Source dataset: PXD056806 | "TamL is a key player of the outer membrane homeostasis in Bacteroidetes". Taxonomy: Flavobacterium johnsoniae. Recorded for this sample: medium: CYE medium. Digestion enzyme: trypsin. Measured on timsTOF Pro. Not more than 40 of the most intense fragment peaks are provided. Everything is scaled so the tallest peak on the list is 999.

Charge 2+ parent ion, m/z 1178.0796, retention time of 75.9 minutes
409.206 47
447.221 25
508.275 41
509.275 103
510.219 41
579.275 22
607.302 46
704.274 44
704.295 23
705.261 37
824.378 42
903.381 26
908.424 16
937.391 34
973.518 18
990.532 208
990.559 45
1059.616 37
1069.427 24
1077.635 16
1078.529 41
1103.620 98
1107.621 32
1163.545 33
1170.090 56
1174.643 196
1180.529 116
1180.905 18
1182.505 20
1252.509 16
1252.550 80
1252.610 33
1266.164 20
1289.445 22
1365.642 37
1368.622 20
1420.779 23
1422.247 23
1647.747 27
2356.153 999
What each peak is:
y3: 409.206
y4: 508.275
y9: 990.532
y10: 1103.620
y11: 1174.643
b8: 937.391
b11: 1252.550
b12: 1365.642
y9-NH3: 973.518
b6-NH3: 704.295
Plausible peptides:
1) LSYNENESMIAIPSNAIVFDK (fairly confident, 90%)
PTMs: none
Chemical formula: C104H163N25O35S
Cleavages seen: 6 of 20
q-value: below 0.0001
Measured neutral mass: 2354.145 Da
Order taken from the database: L1-S8, M9-I10, P13-I17, F19-K21